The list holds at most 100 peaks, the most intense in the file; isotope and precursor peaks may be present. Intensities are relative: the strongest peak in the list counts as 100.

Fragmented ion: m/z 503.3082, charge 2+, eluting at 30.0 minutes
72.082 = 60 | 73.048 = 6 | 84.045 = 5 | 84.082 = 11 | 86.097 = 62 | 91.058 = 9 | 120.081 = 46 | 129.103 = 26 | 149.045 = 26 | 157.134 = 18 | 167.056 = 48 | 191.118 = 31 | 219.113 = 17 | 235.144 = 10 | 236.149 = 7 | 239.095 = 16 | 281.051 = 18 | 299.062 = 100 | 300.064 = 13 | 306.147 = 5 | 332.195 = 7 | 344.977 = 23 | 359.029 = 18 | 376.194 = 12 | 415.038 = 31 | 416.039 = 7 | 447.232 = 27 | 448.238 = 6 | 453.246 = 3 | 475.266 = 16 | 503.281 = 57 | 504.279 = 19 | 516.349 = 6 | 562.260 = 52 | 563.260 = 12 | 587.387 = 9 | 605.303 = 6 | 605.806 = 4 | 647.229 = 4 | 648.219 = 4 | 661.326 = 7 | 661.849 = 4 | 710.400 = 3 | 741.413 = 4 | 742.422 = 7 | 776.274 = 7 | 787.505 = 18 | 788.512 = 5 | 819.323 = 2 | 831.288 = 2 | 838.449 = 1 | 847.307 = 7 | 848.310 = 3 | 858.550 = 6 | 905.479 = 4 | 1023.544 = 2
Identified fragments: 516.35 (y4), 587.39 (y5 +A), 787.51 (y7 +SL), 858.55 (y8 +A), 219.11 (b2 +FA), 306.15 (b3 +S), 129.10 (y1-H2O), 191.12 (a2), 84.05 (imm. Q-NH3), 84.08 (imm. K-NH3), 86.10 (imm. L/I), 120.08 (imm. F), 788.51 (y7 isotope)
Sequences that fit:
1. FASLALQKK, probability 0.99
PTMs: none
Calculated mass: 1004.6019 Da
Precursor mass error: -0.0 ppm
Intensity explained: 26%
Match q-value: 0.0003
Source protein: 60S ribosomal protein L24, putative (PF3D7_1309100, Q8IEM3)
Position in protein: 43-51
Measured neutral mass: 1004.602 Da
Order taken from the database: L6-K9

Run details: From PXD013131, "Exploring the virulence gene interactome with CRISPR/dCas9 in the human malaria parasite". Source organism: Plasmodium falciparum 3D7. The study identifies proteins associated with var virulence gene regulatory elements in Plasmodium falciparum by targeting a tagged, catalytically inactive Cas9 to var promoters or introns, cross-linking, and immunoprecipitating chromatin for label-free proteomics. A non-targeted dCas9 strain served as background control, with replicate immunoprecipitations per strain. Conditions of this sample: strain: 3D7. The digest was prepared with trypsin. The instrument in this experiment was Q Exactive HF-X; ions were fragmented by HCD.